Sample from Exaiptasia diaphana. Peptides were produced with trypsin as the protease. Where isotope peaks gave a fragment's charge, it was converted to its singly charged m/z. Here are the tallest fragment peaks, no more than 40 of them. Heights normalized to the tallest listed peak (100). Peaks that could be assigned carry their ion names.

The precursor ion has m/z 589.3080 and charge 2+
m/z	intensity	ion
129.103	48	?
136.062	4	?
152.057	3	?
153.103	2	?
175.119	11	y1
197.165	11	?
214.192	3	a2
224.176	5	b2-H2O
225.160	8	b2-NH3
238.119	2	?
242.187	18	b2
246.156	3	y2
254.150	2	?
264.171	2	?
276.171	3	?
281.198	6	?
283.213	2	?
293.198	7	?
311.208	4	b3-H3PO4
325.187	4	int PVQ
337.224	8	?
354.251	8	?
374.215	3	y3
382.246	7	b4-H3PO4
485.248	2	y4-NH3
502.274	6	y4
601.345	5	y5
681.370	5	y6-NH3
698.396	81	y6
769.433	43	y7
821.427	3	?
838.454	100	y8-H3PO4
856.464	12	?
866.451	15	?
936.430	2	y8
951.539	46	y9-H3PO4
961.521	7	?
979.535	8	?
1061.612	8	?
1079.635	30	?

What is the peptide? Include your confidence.
KIS[Phospho]APVQQAR
Chance of being right: 99%

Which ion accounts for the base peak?
m/z 838.454 is y8-H3PO4: the last 8 residues (SAPVQQAR), charge 1+ after loss of phosphoric acid.

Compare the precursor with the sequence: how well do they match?
-0.1 ppm, based on a calculated m/z of 589.3081.